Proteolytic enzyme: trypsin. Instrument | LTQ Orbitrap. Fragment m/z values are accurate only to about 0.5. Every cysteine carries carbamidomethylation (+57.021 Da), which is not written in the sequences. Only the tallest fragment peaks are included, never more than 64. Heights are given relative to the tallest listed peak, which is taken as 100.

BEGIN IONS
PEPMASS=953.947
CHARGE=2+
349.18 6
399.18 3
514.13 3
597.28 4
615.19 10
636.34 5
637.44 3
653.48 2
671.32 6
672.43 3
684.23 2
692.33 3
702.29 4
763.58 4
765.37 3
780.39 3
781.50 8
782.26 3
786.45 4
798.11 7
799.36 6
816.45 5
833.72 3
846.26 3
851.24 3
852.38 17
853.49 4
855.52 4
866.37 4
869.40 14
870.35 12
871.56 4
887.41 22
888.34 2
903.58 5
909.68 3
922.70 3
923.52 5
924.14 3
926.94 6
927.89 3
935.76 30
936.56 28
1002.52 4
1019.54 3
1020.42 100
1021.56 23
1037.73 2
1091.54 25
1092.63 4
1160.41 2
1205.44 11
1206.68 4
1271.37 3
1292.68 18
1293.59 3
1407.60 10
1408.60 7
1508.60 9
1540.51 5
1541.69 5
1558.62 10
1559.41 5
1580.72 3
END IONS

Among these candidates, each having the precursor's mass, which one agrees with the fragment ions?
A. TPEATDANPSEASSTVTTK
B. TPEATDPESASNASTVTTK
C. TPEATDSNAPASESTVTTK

C, namely TPEATDSNAPASESTVTTK.

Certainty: secure
Identified fragments: 349.18: y3, 399.18: b4, 597.28: b6-H2O, 615.19: b6, 636.34: y6, 684.23: b7-H2O, 702.29: b7, 765.37: y7, 799.36: b8-NH3, 852.38: y8, 853.49: y8+i, 869.40: b9-H2O, 887.41: b9, 888.34: b9+i, 923.52: y9, 1002.52: y10-H2O, 1020.42: y10, 1021.56: y10+i, 1091.54: y11, 1092.63: y11+i, 1205.44: y12, 1271.37: b13, 1292.68: y13, 1293.59: y13+i, 1407.60: y14, 1408.60: y14+i, 1508.60: y15, 1541.69: b16-NH3, 1558.62: b16